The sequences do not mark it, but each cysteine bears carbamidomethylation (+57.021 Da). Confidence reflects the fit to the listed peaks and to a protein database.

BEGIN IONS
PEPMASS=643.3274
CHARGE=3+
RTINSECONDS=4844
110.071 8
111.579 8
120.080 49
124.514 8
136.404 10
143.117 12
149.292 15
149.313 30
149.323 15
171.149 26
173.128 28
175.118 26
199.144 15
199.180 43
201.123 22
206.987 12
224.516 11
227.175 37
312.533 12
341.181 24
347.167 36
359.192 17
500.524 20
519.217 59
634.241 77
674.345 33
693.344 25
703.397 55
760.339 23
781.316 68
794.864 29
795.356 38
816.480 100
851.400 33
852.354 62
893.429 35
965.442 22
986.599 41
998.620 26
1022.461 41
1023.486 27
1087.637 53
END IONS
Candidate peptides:
1) ILIAVDGSHEAEWAFNR (prob. 90%)
Modifications: none | Formula: C87H130N24O26 | Calculated mass: 1926.9588 Da | Explained intensity: 25% | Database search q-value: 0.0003 | From protein: Putative universal stress protein SAV1710 (SAV1710, Q99TF3) | Protein positions: 7-23 | Protein's organism: Staphylococcus aureus | Observed mass: 1926.960 Da | Residues the ladder does not order: A4-H9, A11-E12, W13-N16
Peak identities: 110.07 (immonium H), 120.08 (immonium F), 175.12 (y1+), 199.18 (a2+), 227.18 (b2+), 693.34 (y5+), 794.86 (y14++), 851.40 (y15++), 893.43 (y7+), 1022.46 (y8+)

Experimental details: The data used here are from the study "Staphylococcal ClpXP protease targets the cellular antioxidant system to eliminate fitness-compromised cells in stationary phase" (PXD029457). Organism: Staphylococcus aureus. Protein cleavage by trypsin. Note that the instrument was Orbitrap Fusion Lumos.